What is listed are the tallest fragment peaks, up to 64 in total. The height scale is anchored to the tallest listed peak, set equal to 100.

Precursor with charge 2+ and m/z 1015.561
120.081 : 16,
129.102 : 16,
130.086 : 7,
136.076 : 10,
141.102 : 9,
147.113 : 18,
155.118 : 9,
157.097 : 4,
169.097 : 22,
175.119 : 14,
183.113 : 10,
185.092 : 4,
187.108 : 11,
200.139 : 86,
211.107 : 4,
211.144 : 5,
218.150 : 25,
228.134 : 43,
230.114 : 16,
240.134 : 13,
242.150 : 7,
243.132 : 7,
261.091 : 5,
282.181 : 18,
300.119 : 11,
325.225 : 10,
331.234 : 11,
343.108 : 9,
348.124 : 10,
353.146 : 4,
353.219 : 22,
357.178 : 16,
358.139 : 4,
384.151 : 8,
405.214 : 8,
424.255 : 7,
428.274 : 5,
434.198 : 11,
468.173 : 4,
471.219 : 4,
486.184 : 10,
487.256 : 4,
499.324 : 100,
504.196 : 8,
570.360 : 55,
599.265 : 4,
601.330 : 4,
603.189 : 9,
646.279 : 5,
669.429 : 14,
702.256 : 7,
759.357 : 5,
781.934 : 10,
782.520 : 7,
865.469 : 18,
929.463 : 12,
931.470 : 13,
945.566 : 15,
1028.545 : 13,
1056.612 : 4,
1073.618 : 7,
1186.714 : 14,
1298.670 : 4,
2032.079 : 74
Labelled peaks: 147.113 y1, 218.150 y2, 331.234 y3, 499.324 y5, 570.360 y6, 669.429 y7, 782.520 y8, 1186.714 y11, 228.134 b2, 357.178 b3, 129.102 y1-H2O, 130.086 y1-NH3, 1056.612 y10-NH3, 211.107 b2-NH3, 599.265 b6-NH3, 200.139 a2, 141.102 internal AP-CO, 169.097 internal AP, 240.134 internal APA, 242.150 internal LQ, 243.132 internal IE, 282.181 internal PAI, 353.219 internal APAI, 405.214 internal LQY, 136.076 imm. Y
Candidate peptides:
1. NIEGTTDLLQYLVAPAIAK (confidence 99%)
Mods: none | Chemical formula: C92H152N22O29 | Bonds covered: 10 of 18 | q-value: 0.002

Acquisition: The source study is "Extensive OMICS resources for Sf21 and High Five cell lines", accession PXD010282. The study covers Spodoptera frugiperda and Trichoplusia ni. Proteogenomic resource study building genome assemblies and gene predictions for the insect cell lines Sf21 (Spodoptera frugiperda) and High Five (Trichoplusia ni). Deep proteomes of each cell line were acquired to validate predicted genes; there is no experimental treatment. Sample details: strain: Sf21; material: cells; extract: tryptic peptides, high pH reversed-phase prefractionated; method: MaxQuant Andromeda peak list, HCD FTMS. Digestion: trypsin. Charge deconvolution was applied to those fragments whose charge was readable.